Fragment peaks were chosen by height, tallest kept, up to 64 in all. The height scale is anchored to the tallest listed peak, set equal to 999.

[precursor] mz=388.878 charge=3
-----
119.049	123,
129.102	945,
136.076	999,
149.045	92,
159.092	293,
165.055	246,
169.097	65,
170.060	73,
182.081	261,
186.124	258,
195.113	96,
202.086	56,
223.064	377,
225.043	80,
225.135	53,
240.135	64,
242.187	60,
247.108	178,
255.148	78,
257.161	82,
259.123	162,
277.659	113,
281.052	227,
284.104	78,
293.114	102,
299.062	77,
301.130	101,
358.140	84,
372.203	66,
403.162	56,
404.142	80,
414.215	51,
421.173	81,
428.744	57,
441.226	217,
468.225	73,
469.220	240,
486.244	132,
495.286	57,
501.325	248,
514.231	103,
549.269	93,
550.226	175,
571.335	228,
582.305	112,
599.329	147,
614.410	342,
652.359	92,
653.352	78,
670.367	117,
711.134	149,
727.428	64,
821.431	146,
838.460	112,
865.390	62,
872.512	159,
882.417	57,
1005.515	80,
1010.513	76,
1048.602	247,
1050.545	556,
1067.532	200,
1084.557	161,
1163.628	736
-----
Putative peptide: GKWNLKQQY (0.98)
Molecular formula: C54H81N15O14
Calculated mass: 1163.6087 Da
Share of listed intensity explained: 30%
Backbone bonds with an ion: 6 of 8
Order taken from the database: G1-K2
What each peak is:
m/z 136.076: imm Y
m/z 159.092: imm W
m/z 169.097: b2-17
m/z 182.081: y1
m/z 186.124: b2
m/z 293.114: y2-17
m/z 372.203: b3
m/z 414.215: int(WNL)
m/z 421.173: y3-17
m/z 469.220: b4-17
m/z 486.244: b4
m/z 549.269: y4-17
m/z 571.335: a5
m/z 582.305: b5-17
m/z 599.329: b5
m/z 727.428: b6
m/z 838.460: b7-17

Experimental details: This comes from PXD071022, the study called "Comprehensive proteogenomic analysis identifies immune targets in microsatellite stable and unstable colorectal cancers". The sample originates from Homo sapiens. HLA class I immunopeptidomics of primary colorectal tumours was combined with matched RNA-seq. The aim was to find tumour-associated and aberrantly expressed tumour-specific antigens, and to test whether microsatellite-stable tumours are antigen poor compared with microsatellite-unstable ones. Each tumour gave one immunoprecipitation, injected twice. Sample conditions: material: primary tumor tissue (colon); clinical group: colorectal adenocarcinoma; extract: HLA class I peptides (W6/32 immunoprecipitation). Enzyme field: none; sample not digested. The data come from Orbitrap Ascend.